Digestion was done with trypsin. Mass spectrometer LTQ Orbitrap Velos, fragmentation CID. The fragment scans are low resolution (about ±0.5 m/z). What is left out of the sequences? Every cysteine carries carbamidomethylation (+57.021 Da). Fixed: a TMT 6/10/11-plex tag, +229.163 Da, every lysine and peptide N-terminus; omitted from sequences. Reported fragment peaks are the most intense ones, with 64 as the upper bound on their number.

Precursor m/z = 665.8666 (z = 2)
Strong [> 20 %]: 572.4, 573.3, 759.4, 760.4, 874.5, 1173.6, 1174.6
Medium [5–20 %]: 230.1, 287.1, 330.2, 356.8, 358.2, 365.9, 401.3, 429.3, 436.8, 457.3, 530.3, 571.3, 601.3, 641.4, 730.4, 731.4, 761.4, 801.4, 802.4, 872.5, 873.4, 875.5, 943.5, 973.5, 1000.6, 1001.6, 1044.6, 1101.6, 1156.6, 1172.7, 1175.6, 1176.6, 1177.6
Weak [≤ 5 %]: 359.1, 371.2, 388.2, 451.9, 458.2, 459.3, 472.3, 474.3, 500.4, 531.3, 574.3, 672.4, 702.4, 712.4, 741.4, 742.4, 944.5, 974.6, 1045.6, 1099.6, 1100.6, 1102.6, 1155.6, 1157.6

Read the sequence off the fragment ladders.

From precursor m/z 665.8666 and charge 2+, the neutral mass comes to 1329.719 Da.

For the y series, read from the C-terminus and start from water plus a proton (19.018):
y? 388.2: +369.2 = a gap (residues unknown)
y? 459.3: +71.1 = A
y? 530.3: +71.0 = A
y? 601.3: +71.0 = A
y? 672.4: +71.1 = A
y? 759.4: +87.0 = S
y? 874.5: +115.1 = D
y? 973.5: +99.0 = V
y? 1044.6: +71.1 = A
Last y ion to MH+: 286.1 = G with the terminal +229.16

b series, reading in from the N-terminus, initial value a proton (1.007):
b1 287.1: +286.1 = G with the terminal +229.16
b2 358.2: +71.1 = A
b3 457.3: +99.1 = V
b4 572.4: +115.1 = D
b6 730.4: +158.0 = a gap (could be A + S, or G + T, in either order)
b7 801.4: +71.0 = A
b8 872.5: +71.1 = A
b9 943.5: +71.0 = A
b10 1000.6: +57.1 = G
b11 1099.6: +99.0 = V
b12 1156.6: +57.0 = G
Difference between MH+ less water and the last b ion: 156.1 = R

The spectrum is assigned to GAVDSAAAAGVGR, calculated mass 1329.720 Da.

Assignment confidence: very high
Peaks accounted for: 572.4 (b4), 759.4 (y9), 760.4 (y9 isotope), 573.3 (b4 isotope), 874.5 (y10), 801.4 (b7), 730.4 (b6), 358.2 (b2), 457.3 (b3), 872.5 (b8), 330.2 (a2), 1000.6 (b10), 287.1 (b1), 943.5 (b9), 973.5 (y11), 601.3 (y7), 873.4 (b8 isotope), 875.5 (y10 isotope), 802.4 (b7 isotope), 1156.6 (b12), 1001.6 (b10 isotope), 530.3 (y6), 641.4 (b5-H2O), 731.4 (b6 isotope), 1044.6 (y12), 974.6 (y11 isotope), 459.3 (y5), 672.4 (y8), 388.2 (y4), 1099.6 (b11), 1157.6 (b12 isotope), 741.4 (y9-H2O), 712.4 (b6-H2O), 458.2 (b3 isotope), 944.5 (b9 isotope), 1045.6 (y12 isotope), 359.1 (b2 isotope), 531.3 (y6 isotope), 1100.6 (b11 isotope), 702.4 (a6)